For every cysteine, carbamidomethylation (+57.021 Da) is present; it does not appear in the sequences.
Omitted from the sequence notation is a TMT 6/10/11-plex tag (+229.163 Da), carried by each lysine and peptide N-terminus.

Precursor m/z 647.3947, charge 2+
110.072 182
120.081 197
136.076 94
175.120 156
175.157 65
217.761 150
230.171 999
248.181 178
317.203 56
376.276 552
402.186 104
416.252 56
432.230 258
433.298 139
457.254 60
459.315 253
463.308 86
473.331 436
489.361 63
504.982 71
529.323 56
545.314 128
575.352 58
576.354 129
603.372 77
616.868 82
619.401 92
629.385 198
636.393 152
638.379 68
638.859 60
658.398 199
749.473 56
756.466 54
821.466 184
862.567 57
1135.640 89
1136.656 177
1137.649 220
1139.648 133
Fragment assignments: 136.076 is immonium Y, 230.171 is cleaved tag, 317.203 is b1, 376.276 is y1, 432.230 is b2, 473.331 is y2, 545.314 is b3, 636.393 is y3, 658.398 is b4, 749.473 is y4, 821.466 is b5, 862.567 is y5
Possible peptides: {"SDILYPK": "99%"}
Chemical formula: C55[13C]8H102N10[15N]2O16
Monoisotopic mass: 1292.7746 Da
Error: +0.2 ppm
Matched intensity: 49%
Bond coverage: 6 of 6
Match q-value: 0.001
From protein: RNA polymerase III subunit E (Polr3e, D3ZP45)
Organism: Rattus norvegicus
Neutral mass: 1292.775 Da
Order not fixed by the main ion series: none

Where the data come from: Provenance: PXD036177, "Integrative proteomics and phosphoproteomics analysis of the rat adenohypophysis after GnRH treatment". Taxonomy: Rattus norvegicus. The sample: material: adenohypophysis; multiplexed conditions: negative control and GnRH (gonadorelin) treated. Enzyme: trypsin. Spectra were recorded on Q Exactive HF using HCD fragmentation.